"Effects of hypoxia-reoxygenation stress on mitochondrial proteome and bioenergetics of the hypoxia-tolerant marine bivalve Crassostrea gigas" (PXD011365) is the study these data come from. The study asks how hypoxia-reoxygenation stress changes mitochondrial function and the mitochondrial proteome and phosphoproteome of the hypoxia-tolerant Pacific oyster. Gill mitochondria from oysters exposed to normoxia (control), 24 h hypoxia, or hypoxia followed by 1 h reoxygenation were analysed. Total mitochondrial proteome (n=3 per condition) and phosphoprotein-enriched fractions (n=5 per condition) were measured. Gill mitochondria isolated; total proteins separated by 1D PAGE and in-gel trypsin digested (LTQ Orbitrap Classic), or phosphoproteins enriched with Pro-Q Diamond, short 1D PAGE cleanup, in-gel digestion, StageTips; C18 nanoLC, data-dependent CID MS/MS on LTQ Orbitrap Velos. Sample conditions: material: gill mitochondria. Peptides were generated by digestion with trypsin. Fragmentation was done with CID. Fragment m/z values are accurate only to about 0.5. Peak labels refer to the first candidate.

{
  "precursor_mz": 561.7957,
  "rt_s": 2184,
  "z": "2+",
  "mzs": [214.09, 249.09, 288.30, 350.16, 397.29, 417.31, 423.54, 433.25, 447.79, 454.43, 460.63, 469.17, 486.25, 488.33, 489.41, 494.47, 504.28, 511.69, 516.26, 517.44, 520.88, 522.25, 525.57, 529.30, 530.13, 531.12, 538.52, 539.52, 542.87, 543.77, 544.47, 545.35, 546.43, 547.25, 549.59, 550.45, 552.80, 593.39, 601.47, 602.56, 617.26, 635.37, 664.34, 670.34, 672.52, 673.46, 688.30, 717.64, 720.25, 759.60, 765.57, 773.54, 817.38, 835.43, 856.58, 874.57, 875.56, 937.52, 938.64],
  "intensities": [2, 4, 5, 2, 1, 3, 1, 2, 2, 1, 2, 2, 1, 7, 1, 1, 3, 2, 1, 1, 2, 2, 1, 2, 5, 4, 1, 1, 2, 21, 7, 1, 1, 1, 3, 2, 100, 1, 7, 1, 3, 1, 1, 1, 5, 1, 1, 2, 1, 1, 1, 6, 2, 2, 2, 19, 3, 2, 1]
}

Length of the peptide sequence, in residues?
The peptide has 10 residues.

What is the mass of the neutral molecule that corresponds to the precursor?
By the relation M = (m/z − 1.00728) × 2, M is 1121.577 Da.

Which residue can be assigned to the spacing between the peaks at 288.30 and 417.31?
Taking the difference yields 129.01, in agreement with glutamate (E), residue mass 129.04.

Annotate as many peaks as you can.
  288.30 y2
  417.31 y3
  488.33 y4
  601.47 y5
  672.52 y6
  773.54 y7
  874.57 y8
  249.09 b2
  350.16 b3
  522.25 b5
  856.58 y8-18
  504.28 b5-18
  617.26 b6-18
  552.80 prec-18^2
  489.41 y4+i
  602.56 y5+i
  673.46 y6+i
  875.56 y8+i

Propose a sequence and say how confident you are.
1. TM[+15.9949]TTALAELR (0.99)

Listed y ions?
y2, y3, y4, y5, y6, y7 and y8.

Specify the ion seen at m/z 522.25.
The peak at m/z 522.25 is the ion b5, which here means the first 5 residues (TMTTA), charge 1+.

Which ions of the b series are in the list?
b2, b3 and b5.

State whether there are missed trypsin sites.
No missed sites.